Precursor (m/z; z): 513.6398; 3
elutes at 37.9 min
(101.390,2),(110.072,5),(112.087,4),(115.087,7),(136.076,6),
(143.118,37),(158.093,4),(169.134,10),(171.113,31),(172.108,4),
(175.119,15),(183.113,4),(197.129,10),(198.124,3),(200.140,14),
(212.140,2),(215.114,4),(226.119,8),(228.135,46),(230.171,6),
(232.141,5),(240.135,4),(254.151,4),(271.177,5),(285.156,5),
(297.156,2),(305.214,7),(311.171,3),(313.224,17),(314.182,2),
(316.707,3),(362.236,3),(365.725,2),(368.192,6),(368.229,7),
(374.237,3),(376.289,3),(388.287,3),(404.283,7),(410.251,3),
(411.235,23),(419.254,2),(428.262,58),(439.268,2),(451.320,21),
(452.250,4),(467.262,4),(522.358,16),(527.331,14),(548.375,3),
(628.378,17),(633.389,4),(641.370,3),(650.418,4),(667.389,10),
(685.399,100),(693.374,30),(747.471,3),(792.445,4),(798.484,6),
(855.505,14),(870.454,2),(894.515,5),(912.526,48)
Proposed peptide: (tmtpro)-VSSDVPQAK(tmtpro) [strong]
PTMs: a TMTpro tag on the N-terminus and a TMTpro tag on K9
Monoisotopic mass: 1537.8961 Da
Precursor mass error: +1.0 ppm
Bond coverage: 6 of 8
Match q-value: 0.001
Neutral mass: 1537.898 Da
Ion assignments: 305.214: whole tag; 365.725: y4-NH3²⁺; 374.237: y4²⁺; 376.289: a1; 404.283: b1; 451.320: y1; 522.358: y2; 633.389: y3-NH3; 650.418: y3; 693.374: b4; 747.471: y4; 792.445: b5

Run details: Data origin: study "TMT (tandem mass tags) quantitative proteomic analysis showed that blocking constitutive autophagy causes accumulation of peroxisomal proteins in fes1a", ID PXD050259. The sample material stems from Arabidopsis thaliana. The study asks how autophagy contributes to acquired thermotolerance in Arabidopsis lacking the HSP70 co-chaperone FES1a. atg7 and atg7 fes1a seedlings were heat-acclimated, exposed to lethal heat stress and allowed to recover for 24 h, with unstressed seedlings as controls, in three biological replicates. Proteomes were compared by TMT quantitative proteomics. The peptides come from proteins digested with trypsin. Fragment spectra were generated by HCD and measured on Q Exactive HF.